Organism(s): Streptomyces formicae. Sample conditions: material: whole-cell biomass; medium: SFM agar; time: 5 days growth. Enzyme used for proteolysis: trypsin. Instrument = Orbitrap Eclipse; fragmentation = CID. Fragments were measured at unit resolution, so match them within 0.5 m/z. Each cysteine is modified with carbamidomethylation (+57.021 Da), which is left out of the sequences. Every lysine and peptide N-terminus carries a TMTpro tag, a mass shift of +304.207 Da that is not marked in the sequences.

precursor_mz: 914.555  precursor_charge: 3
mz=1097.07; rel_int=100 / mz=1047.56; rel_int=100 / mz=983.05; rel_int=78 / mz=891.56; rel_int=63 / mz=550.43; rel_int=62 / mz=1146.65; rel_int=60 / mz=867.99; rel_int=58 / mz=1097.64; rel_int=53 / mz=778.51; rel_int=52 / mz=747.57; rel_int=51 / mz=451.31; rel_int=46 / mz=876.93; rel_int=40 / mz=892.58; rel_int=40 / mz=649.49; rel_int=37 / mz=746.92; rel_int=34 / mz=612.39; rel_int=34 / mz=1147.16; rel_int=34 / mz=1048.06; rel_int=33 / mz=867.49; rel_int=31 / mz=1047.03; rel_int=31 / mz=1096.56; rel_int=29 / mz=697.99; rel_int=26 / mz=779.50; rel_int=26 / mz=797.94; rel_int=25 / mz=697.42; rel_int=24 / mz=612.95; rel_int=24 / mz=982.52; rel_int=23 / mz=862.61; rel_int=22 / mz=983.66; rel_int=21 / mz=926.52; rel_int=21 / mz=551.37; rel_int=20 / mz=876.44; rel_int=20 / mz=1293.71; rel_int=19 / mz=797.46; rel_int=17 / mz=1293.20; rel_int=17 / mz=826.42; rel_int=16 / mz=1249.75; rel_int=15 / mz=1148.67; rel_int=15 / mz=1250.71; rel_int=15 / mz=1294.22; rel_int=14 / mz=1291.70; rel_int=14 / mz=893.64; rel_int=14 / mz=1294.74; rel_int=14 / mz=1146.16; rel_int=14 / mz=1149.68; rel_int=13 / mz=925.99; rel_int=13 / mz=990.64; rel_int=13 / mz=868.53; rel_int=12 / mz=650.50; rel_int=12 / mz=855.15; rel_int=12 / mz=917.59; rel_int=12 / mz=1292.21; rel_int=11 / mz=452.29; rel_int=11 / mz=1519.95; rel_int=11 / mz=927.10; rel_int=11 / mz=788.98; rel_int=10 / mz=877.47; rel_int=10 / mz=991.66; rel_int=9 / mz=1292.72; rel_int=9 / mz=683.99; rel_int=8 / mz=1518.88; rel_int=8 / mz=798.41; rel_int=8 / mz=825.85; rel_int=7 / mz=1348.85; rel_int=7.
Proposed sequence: IKEEDGIVTGTVIEVVK
Confidence: 0.99
Close rivals: -
Backbone bonds with an ion: 11 of 16 | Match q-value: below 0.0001
Peak annotations:
mz=1097.07; rel_int=100; assignment=b15++ / mz=1047.56; rel_int=100; assignment=b14++ / mz=983.05; rel_int=78; assignment=b13++ / mz=891.56; rel_int=63; assignment=y5+ / mz=550.43; rel_int=62; assignment=y2+ / mz=1146.65; rel_int=60; assignment=b16++ / mz=867.99; rel_int=58; assignment=? / mz=1097.64; rel_int=53; assignment=? / mz=778.51; rel_int=52; assignment=y4+ / mz=747.57; rel_int=51; assignment=? / mz=451.31; rel_int=46; assignment=y1+ / mz=876.93; rel_int=40; assignment=b11++ / mz=892.58; rel_int=40; assignment=y5+ isotope / mz=649.49; rel_int=37; assignment=y3+ / mz=746.92; rel_int=34; assignment=b8++ / mz=612.39; rel_int=34; assignment=b5++ / mz=1147.16; rel_int=34; assignment=? / mz=1048.06; rel_int=33; assignment=? / mz=867.49; rel_int=31; assignment=b11-H2O++ / mz=1047.03; rel_int=31; assignment=? / mz=1096.56; rel_int=29; assignment=? / mz=697.99; rel_int=26; assignment=? / mz=779.50; rel_int=26; assignment=y4+ isotope / mz=797.94; rel_int=25; assignment=b9++ / mz=697.42; rel_int=24; assignment=b7++ / mz=612.95; rel_int=24; assignment=? / mz=982.52; rel_int=23; assignment=? / mz=862.61; rel_int=22; assignment=? / mz=983.66; rel_int=21; assignment=? / mz=926.52; rel_int=21; assignment=b12++ / mz=551.37; rel_int=20; assignment=y2+ isotope / mz=876.44; rel_int=20; assignment=? / mz=1293.71; rel_int=19; assignment=? / mz=797.46; rel_int=17; assignment=? / mz=1293.20; rel_int=17; assignment=? / mz=826.42; rel_int=16; assignment=b10++ / mz=1249.75; rel_int=15; assignment=y9+ / mz=1148.67; rel_int=15; assignment=y8+ / mz=1250.71; rel_int=15; assignment=y9+ isotope / mz=1294.22; rel_int=14; assignment=? / mz=1291.70; rel_int=14; assignment=? / mz=893.64; rel_int=14; assignment=? / mz=1294.74; rel_int=14; assignment=? / mz=1146.16; rel_int=14; assignment=? / mz=1149.68; rel_int=13; assignment=y8+ isotope / mz=925.99; rel_int=13; assignment=? / mz=990.64; rel_int=13; assignment=y6+ / mz=868.53; rel_int=12; assignment=? / mz=650.50; rel_int=12; assignment=y3+ isotope / mz=855.15; rel_int=12; assignment=? / mz=917.59; rel_int=12; assignment=? / mz=1292.21; rel_int=11; assignment=? / mz=452.29; rel_int=11; assignment=y1+ isotope / mz=1519.95; rel_int=11; assignment=? / mz=927.10; rel_int=11; assignment=? / mz=788.98; rel_int=10; assignment=? / mz=877.47; rel_int=10; assignment=? / mz=991.66; rel_int=9; assignment=y6+ isotope / mz=1292.72; rel_int=9; assignment=? / mz=683.99; rel_int=8; assignment=? / mz=1518.88; rel_int=8; assignment=y12+ / mz=798.41; rel_int=8; assignment=? / mz=825.85; rel_int=7; assignment=? / mz=1348.85; rel_int=7; assignment=y10+.